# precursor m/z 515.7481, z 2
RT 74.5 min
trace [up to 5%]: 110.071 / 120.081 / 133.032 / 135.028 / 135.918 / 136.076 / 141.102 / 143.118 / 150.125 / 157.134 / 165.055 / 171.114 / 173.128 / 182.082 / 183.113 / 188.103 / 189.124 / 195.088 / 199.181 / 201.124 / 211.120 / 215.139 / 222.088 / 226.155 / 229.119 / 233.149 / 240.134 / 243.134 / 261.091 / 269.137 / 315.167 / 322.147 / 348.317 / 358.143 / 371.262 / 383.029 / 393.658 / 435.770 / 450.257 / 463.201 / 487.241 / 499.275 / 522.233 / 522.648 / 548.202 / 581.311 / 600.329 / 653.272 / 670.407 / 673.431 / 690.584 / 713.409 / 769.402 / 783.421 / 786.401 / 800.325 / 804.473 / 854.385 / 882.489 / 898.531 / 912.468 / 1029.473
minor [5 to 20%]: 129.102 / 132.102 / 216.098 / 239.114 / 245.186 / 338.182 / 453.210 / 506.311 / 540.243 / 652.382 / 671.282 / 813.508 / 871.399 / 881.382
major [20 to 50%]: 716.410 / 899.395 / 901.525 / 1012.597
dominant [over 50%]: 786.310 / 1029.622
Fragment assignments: 110.071 (immonium H) | 132.102 (y1) | 211.120 (a2) | 239.114 (b2) | 245.186 (y2) | 338.182 (b3) | 393.658 (b7^2+) | 453.210 (b4) | 522.233 (b5-H2O) | 540.243 (b5) | 653.272 (b6-H2O) | 671.282 (b6) | 786.310 (b7) | 871.399 (a8) | 881.382 (b8-H2O) | 899.395 (b8)
Leading candidate: THVDSMDLI (confidence 99%)
PTMs: none
Mass error: +1.5 ppm
Bonds covered: 7 of 8
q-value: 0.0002
Protein: Interferon-induced protein 44 (IFI44, Q8TCB0)
Organism: Homo sapiens
Precursor neutral mass: 1029.482 Da

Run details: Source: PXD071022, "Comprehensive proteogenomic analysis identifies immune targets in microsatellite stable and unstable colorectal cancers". Taxon: Homo sapiens. Sample details: material: primary tumor tissue (colon); clinical group: colorectal adenocarcinoma; extract: HLA class I peptides (W6/32 immunoprecipitation). Proteolytic digestion was not part of the sample preparation. The data come from Orbitrap Ascend.